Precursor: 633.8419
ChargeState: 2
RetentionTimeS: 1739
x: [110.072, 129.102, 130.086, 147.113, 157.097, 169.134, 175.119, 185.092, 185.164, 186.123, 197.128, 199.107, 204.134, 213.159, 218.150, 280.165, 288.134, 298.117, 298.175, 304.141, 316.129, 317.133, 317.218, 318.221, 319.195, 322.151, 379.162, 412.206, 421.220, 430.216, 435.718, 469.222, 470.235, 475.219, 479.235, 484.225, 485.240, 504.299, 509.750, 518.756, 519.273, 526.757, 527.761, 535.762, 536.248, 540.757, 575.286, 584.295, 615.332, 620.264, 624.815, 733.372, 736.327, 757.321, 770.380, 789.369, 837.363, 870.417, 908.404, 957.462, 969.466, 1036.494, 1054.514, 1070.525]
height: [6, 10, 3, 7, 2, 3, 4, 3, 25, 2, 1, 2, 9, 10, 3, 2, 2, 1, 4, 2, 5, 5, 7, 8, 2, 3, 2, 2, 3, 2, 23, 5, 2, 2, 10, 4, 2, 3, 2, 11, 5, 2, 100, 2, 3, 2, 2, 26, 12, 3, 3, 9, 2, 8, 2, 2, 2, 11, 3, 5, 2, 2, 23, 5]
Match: VLPSHVDAETAK
Match confidence: fairly high
Modified residues: none
Formula: C55H91N15O19
Calculated mass: 1265.6616 Da
Cleavages seen: 8 of 11
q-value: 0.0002
Source protein: Nitrate reductase (AXG93_3217s1190, A0A176VXJ2)
Position in protein: 500-511
Observed mass: 1265.669 Da
Residues the ladder does not order: V1-L2, V6-D7, A8-E9
Ions assigned:
147.11 → y1 +K
218.15 → y2 +A
319.20 → y3 +T
519.27 → y5 +AE
733.37 → y7 +VD
435.72 → y8^2+ +H
957.46 → y9 +S
479.24 → y9^2+
1054.51 → y10 +P
527.76 → y10^2+
213.16 → b2 +VL
129.10 → y1-H2O
130.09 → y1-NH3
1036.49 → y10-H2O
518.76 → y10-H2O^2+
185.16 → a2
157.10 → internal PS-CO
185.09 → internal PS
280.17 → internal LPS-H2O
298.18 → internal LPS
304.14 → internal PSH-H2O
322.15 → internal PSH
421.22 → internal PSHV
536.25 → internal PSHVD
110.07 → H immonium

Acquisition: The sample analysed here came from Marchantia polymorpha. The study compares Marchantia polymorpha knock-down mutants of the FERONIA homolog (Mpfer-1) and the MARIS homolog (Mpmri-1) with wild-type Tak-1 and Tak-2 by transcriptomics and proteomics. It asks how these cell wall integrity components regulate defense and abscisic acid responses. The sample: run type: fraction series; material: thallus with rhizoids; pooled conditions: Tak-1, Tak-2, Mpfer-1, Mpmri-1; extract: strong cation exchange fractionation; fraction: SCX fraction 7. Cleaved with trypsin. Precursors were fragmented using HCD; instrument: Q Exactive Plus.